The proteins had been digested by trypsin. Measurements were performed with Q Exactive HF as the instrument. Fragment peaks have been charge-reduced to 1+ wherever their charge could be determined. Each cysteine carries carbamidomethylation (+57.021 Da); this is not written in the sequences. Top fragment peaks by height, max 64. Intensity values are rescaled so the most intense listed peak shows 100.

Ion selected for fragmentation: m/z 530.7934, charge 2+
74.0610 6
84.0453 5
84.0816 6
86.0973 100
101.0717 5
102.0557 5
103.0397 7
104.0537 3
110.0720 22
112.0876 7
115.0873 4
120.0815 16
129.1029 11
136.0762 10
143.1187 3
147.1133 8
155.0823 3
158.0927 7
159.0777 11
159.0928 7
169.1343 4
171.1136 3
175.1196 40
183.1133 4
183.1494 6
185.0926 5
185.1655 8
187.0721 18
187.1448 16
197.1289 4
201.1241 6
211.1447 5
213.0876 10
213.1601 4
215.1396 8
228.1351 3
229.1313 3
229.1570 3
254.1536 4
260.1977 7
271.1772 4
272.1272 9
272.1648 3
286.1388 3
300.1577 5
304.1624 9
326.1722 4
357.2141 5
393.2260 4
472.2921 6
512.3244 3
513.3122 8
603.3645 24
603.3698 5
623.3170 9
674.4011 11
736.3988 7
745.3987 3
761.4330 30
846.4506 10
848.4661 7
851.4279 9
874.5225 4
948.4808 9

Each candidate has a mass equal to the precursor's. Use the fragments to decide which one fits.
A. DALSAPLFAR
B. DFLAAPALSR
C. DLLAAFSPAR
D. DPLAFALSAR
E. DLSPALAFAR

Option A, DALSAPLFAR. The b and y ions that match come to 8 for A, 2 for B, 1 for C, 3 for D and 2 for E.

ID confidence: firm, 99%
Interpreted peaks:
86.0973: Imm-L/I
112.0876: Imm-R-NH3
120.0815: Imm-F
158.0927: y1-NH3
159.0777: a2
175.1196: y1
183.1133: internal LS-H2O
183.1494: internal PL-CO
187.0721: b2
201.1241: internal LS
211.1447: internal PL
229.1313: y2-NH3
272.1648: a3
300.1577: b3
393.2260: y3
603.3645: y5
674.4011: y6
761.4330: y7
874.5225: y8